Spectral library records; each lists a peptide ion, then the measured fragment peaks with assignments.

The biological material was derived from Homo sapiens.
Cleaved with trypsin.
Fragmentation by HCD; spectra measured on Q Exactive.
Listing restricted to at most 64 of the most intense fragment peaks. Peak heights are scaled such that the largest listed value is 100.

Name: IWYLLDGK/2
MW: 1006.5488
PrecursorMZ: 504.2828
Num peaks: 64
120.0814 21
129.1029 14 y1-H2O
130.0657 16
130.0868 5 y1-NH3
132.0813 7
133.0866 3
136.0762 16 imm(Y)
139.0871 4
141.1027 47
143.1185 3
147.1134 7 y1
157.1343 3
159.0922 15 imm(W)
170.0609 5
173.1294 3
175.1196 12
183.1499 7
185.1657 10
186.1247 2 y2-H2O
187.0873 9
199.1816 4
201.1244 3
204.1350 22 y2
213.1610 3
229.1558 3
249.1605 11
272.1766 26 a2
277.1556 11
281.1401 3
287.1369 3
300.0638 3
300.1715 18 b2
313.1815 2
319.1623 22 y3
322.1565 5
331.1914 17
341.1754 10
350.1512 6
359.1864 50
369.1717 5
377.1971 45
387.1812 31
390.6647 3
395.2079 8
404.6620 3
405.1920 100
414.2375 4 y4-H2O
415.1769 5
423.2028 61
432.2468 21 y4
433.1869 53
451.1978 94
463.2365 6 b3
469.2077 11
544.7983 11
545.3323 13 y5
560.2819 4
593.3256 3
593.8282 4
681.3839 4
708.3950 50 y6
794.4620 4
798.4269 9
894.4745 14 y7
Certainty: firm

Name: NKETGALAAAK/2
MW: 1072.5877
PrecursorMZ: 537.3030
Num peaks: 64
129.1028 100 y1-H2O
130.0869 10 y1-NH3
143.1184 4
147.1133 23 y1
167.0561 7
173.0385 4
173.0752 3
173.1291 5
175.1196 7
184.1088 14
198.1246 7
200.1400 7 y2-H2O
201.0699 3
201.1240 4 y2-NH3
209.0928 33
218.1506 15 y2
225.1352 7 b2-H2O
226.1194 28 b2-NH3
226.1556 10
240.1348 6
243.1460 18 b2
244.0759 6
244.1664 11
268.1304 4
289.1880 14 y3
299.0627 18
300.0630 20
301.0605 4
323.2092 4
337.1522 6
354.1783 13 b3-H2O
355.1624 7 b3-NH3
360.0291 3
360.2248 10 y4
372.1888 18 b3
414.2366 4
416.0384 11
458.1735 6
469.3158 4
471.7692 4 y10-NH3^2
473.3103 5 y5
480.2816 15 y10^2
485.2737 24
511.2709 4
519.7862 5
520.2797 3
520.3004 3
520.8036 13
525.2679 4
528.3010 4 prec-H2O^2
528.7899 17 prec-NH3^2
601.3687 16 y7
604.8466 9
617.3387 10
702.4167 50 y8
717.3934 4
732.3655 4
747.9277 5
785.4182 3 b8
803.4053 4
813.4493 10 y9-H2O
831.4589 57 y9
856.4559 4 b9
874.4420 8
Certainty: firm

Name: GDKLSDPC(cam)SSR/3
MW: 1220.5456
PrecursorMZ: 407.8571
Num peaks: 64
127.0506 11
129.1028 66
130.0869 14
133.0437 17 imm(C(cam))
136.0763 19
145.0614 6 a2
147.1134 16
158.0932 8 y1-NH3
167.0822 3
171.1136 7
173.0563 6 b2
175.1196 36 y1
181.0972 5
183.1140 9 int(LS-H2O)
187.1448 68
199.1084 3 b4-NH3^2
201.1241 15 int(LS)
215.1400 12
223.1560 3
226.1198 7
229.1193 5
230.0970 6 int(PC(cam)-CO)
239.1150 7
245.1251 3 y2-NH3
258.0923 9 int(PC(cam))
258.1461 6
262.1518 18 y2
274.1886 3
283.1409 12 b3-H2O
293.1730 7
301.1514 8 b3
303.6378 76 y5^2
331.1746 6 y3-H2O
331.1993 9
331.2217 6
341.2310 3
349.1840 100 y3
353.1466 4
378.7188 6
384.2196 10
396.2258 16 b4-H2O
400.1956 3
414.2362 22 b4
444.2481 9 int(DKLS)
457.2916 6
460.2425 7
465.2847 7
483.2602 11 b5-H2O
492.1895 10 y4-NH3
497.2510 6
501.2701 10 b5
509.2155 89 y4
511.2151 4
516.2908 3
530.3065 9
585.3379 28
598.2876 13 b6-H2O
601.3434 78
606.2683 47 y5
615.3117 4
616.2953 45 b6
646.3063 4
716.3603 9
756.4285 3
Certainty: firm